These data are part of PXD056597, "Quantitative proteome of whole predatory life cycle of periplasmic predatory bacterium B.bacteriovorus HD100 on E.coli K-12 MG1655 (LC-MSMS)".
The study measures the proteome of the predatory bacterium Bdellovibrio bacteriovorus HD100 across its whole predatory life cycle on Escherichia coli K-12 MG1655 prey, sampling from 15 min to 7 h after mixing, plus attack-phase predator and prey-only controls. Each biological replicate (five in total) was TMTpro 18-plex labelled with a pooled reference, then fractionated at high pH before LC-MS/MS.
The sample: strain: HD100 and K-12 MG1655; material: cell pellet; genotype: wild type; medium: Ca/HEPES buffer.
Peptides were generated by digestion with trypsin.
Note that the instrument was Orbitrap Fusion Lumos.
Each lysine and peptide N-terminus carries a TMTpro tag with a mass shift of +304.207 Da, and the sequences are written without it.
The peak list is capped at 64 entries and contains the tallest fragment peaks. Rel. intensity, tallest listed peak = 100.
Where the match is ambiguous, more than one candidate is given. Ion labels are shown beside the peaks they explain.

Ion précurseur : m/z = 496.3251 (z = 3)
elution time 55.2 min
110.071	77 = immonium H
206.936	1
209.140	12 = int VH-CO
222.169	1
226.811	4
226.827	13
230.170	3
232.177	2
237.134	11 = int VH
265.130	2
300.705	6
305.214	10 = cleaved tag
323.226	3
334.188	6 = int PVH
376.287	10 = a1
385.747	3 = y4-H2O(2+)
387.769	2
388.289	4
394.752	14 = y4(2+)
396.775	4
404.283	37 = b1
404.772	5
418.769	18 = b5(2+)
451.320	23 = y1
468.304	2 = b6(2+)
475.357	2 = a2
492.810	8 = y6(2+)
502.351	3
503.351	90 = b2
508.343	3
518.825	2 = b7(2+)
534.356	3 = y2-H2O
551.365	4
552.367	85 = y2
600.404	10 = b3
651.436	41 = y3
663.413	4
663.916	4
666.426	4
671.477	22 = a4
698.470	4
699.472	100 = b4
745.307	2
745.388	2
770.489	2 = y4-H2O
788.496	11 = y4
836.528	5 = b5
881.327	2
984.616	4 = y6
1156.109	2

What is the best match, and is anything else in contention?
VVPVHVTK (almost certain)

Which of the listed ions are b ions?
b1, b2, b3, b4, b5, b6 and b7.

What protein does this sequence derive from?
Flagellar motor switch protein FliG (B9G79_02455, A0A1Z3N547), residues 56 to 63 (shared; other genes: 2).

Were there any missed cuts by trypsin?
None present.

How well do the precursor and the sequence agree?
A theoretical m/z of 496.3249 puts the error at +0.4 ppm.